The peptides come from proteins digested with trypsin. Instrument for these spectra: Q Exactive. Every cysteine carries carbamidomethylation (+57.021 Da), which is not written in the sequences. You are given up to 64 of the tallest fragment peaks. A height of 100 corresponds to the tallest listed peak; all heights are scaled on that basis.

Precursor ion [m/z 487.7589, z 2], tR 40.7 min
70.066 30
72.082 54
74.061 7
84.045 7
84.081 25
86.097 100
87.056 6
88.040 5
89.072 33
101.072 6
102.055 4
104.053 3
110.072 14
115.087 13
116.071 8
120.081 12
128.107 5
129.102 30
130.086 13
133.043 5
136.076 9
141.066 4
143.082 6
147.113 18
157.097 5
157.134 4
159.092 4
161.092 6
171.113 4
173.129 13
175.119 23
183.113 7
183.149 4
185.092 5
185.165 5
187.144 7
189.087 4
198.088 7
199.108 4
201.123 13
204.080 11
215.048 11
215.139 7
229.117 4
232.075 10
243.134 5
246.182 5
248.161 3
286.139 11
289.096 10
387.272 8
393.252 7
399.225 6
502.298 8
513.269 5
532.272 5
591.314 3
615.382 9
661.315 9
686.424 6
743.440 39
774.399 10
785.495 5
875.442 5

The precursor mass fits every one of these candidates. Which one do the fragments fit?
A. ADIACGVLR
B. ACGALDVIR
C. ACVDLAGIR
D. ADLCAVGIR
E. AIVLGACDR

The peptide is ACGALDVIR (B). Looking at matched b and y ions, we get 2 for A, 8 for B, 3 for C, 1 for D and 1 for E.

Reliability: 0.99
Explained peaks: imm L/I = 86.10, imm V = 72.08, y7 = 743.44, y1 = 175.12, a2 = 204.08, b3 = 289.10, b2 = 232.08, y5 = 615.38, y3 = 387.27, y4 = 502.30, y6 = 686.42, int(ALDV) = 399.23, imm D = 88.04, imm C(cam) = 133.04